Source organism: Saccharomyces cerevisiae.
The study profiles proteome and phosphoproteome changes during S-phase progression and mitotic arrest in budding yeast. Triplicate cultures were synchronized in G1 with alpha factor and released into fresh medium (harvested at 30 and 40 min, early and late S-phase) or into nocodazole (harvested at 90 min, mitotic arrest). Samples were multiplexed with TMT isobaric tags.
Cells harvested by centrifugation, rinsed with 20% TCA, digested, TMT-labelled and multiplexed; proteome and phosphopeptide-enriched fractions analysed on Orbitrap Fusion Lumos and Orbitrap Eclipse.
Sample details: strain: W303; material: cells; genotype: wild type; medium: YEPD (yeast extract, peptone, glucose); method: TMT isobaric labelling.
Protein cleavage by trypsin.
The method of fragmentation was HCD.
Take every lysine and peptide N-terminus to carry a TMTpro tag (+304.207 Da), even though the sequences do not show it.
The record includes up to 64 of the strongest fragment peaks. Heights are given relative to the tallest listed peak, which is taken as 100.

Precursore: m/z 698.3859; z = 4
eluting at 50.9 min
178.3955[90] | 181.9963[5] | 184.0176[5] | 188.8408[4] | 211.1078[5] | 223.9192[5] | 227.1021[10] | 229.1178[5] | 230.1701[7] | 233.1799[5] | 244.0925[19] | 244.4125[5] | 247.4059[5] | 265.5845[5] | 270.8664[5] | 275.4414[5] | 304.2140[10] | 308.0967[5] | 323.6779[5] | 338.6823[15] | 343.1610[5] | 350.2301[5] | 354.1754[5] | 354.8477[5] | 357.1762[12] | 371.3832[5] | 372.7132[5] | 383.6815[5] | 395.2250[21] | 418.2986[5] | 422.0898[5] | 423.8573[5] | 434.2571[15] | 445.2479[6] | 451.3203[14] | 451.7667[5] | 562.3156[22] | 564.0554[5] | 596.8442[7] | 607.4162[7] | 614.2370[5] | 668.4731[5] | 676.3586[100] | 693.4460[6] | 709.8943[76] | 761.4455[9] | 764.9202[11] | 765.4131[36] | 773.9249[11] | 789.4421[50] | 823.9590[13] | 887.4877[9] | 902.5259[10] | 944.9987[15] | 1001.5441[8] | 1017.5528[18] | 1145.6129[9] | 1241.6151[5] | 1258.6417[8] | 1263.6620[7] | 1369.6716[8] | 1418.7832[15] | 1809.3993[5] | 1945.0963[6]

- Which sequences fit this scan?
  {"EQNILDQVQPEIEEVDRK": "99%"}

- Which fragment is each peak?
  * 451.3203 = y1
* 607.4162 = y2
* 304.2140 = y2++
* 596.8442 = y7++
* 1418.7832 = y9
* 709.8943 = y9++
* 773.9249 = y10++
* 887.4877 = y12++
* 944.9987 = y13++
* 1001.5441 = y14++
* 434.2571 = b1
* 562.3156 = b2
* 676.3586 = b3
* 789.4421 = b4
* 902.5259 = b5
* 1017.5528 = b6
* 1145.6129 = b7
* 764.9202 = y10-H2O++
* 765.4131 = y10-NH3++
* 761.4455 = a4
* 227.1021 = internal-PE
* 229.1178 = internal-LD
* 244.0925 = internal-DQ
* 343.1610 = internal-DQV
* 357.1762 = internal-LDQ

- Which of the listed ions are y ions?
  y1, y2, y7, y9, y10, y12, y13 and y14.

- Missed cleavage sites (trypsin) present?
  The enzyme failed to cut after R17, giving a count of 1.